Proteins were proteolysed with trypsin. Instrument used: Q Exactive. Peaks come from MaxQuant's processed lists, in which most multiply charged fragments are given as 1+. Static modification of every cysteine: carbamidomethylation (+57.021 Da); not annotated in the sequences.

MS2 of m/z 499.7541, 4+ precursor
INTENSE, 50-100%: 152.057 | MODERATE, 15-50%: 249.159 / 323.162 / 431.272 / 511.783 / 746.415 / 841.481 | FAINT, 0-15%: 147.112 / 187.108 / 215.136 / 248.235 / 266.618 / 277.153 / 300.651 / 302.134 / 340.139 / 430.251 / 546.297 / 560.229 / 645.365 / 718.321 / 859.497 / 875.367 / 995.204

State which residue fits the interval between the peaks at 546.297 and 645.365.
The gap amounts to 99.068; the matching residue is valine (V) at residue mass 99.068.

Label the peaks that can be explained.
- 746.415: y6
- 431.272: y3
- 511.783: y8(2+)
- 841.481: y7-H2O
- 249.159: int YI-CO
- 560.229: b5
- 859.497: y7
- 875.367: b8
- 340.139: b3
- 302.134: int SDV
- 277.153: int YI
- 147.112: y1
- 645.365: y5
- 430.251: y7(2+)
- 546.297: y4
- 215.136: int IT

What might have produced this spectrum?
1. AMHGYISDVYITVDQRK	0.99

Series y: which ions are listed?
y1, y3, y4, y5, y6, y7 and y8.

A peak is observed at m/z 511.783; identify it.
It is y8(2+) at m/z 511.783: the last 8 residues (YITVDQRK), charge 2+.